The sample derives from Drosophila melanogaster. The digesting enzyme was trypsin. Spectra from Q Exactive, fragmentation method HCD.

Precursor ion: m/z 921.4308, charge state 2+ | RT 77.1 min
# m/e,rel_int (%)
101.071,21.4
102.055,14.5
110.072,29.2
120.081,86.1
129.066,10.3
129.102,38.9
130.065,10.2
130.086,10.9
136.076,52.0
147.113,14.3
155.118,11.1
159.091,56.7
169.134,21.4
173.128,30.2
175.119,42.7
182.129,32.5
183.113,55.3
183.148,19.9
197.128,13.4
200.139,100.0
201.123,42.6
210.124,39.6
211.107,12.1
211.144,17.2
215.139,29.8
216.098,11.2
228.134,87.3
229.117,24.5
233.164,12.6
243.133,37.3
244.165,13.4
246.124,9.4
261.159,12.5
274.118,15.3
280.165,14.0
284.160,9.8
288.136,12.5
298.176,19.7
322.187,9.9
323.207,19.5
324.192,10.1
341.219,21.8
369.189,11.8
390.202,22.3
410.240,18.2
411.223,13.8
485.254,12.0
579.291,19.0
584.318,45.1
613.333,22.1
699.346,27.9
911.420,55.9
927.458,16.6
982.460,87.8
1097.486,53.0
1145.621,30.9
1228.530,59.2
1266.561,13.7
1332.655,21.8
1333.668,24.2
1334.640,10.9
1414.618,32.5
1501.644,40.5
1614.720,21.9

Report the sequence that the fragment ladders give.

From precursor m/z 921.4308 and charge 2+, the neutral mass comes to 1840.847 Da.

y series, C-terminal residue first, counted from water plus a proton (19.018):
y1 175.119: +156.101 = R
y2 322.187: +147.068 = F
y3 485.254: +163.067 = Y
y4 584.318: +99.064 = V
y5 699.346: +115.028 = D
y7 911.420: +212.074 = a gap consistent with D + P
y8 982.460: +71.040 = A
y9 1097.486: +115.026 = D
y10 1228.530: +131.044 = M
y11 1414.618: +186.088 = W
y12 1501.644: +87.026 = S
y13 1614.720: +113.076 = L/I
End of the y ladder to MH+: 227.13 = a gap consistent with A + R, or L/I + N, or Q + V

b fragments, read from the N-terminus, starting with one proton (1.007):
b2 228.134: +227.127 = a gap consistent with A + R, or L/I + N, or Q + V
b3 341.219: +113.085 = L/I

Partial sequence: {227.127}LSWMDA{212.074}DVYFR. Any L could be I.

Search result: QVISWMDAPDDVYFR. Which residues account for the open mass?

227.127: QV, 227.127 by calculation
212.074: PD, 212.080 by calculation
Peptide mass: 1840.845 Da (calculated).

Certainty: 0.99
Peak identities: 101.071 a1, 120.081 imm. F, 136.076 imm. Y, 159.091 imm. W, 173.128 internal IS-CO, 175.119 y1, 183.113 internal IS-H2O, 200.139 a2, 201.123 internal IS, 210.124 b2-H2O, 211.107 b2-NH3, 228.134 b2, 246.124 internal SW-CO, 274.118 internal SW, 322.187 y2, 323.207 b3-H2O, 324.192 b3-NH3, 341.219 b3, 410.240 b4-H2O, 411.223 b4-NH3, 485.254 y3, 584.318 y4, 699.346 y5, 911.420 y7, 982.460 y8, 1097.486 y9, 1228.530 y10, 1414.618 y11, 1501.644 y12, 1614.720 y13